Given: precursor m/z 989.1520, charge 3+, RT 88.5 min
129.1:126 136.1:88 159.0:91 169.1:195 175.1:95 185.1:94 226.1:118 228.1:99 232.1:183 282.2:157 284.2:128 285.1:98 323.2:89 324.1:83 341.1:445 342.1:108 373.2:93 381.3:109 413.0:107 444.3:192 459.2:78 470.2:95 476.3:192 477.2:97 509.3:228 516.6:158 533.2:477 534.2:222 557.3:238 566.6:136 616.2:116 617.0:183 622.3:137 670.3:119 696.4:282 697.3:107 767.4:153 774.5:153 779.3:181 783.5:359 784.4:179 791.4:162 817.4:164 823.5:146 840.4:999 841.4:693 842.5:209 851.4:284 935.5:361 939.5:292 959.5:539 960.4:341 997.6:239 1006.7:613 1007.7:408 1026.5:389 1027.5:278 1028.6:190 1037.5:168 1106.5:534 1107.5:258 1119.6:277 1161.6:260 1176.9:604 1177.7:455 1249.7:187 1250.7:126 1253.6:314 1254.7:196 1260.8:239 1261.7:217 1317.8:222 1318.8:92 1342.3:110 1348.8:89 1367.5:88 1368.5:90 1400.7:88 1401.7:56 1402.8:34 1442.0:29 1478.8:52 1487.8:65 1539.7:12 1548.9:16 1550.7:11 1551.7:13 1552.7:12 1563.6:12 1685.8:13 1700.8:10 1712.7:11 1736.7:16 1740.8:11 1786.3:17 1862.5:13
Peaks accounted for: 175.1 (y(1) +R); 470.2 (y(4) +GHT); 557.3 (y(5) +S); 670.3 (y(6) +L); 959.5 (y(9) +GCE); 1106.5 (y(10) +F); 1253.6 (y(11) +F); 1400.7 (y(12) +F); 1487.8 (y(13) +S); 129.1 (b(2) +AG); 767.4 (b(9)); 935.5 (b(11) +PA); 566.6 (b(13) 2+ +PV); 617.0 (b(14) 2+ +T); 1478.8 (b(16) +MD); 783.5 (b(17) 2+ +S); 381.3 (b(6)-H2O); 459.2 (b(11)-H2O 2+); 774.5 (b(17)-H2O 2+); 960.4 (y(9) 13C); 1107.5 (y(10) 13C); 1254.7 (y(11) 13C); 1401.7 (y(12) 13C)
ID: AGGVGGLRVPAPVTMDSFFFGCELSGHTR - 0.99
Mods: none
Formula: C131H201N37O38S2
Precursor error: -1.1 ppm
Matched intensity: 26%
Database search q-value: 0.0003
Protein: Nucleoplasmin-3 (Npm3, Q9CPP0)
Species: Mus musculus
Neutral mass: 2964.434 Da

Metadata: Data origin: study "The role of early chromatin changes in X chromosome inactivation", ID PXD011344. Organism: Mus musculus. The sample: strain: TX1072 female embryonic stem cell line or derived clone; material: embryonic stem cell nuclear extract; extract: anti-FLAG immunoprecipitation, on-bead digest. Enzyme: trypsin. The peptide ions were fragmented by HCD; the mass spectrometer was Orbitrap Fusion. The fragment scans are low resolution (about ±0.5 m/z).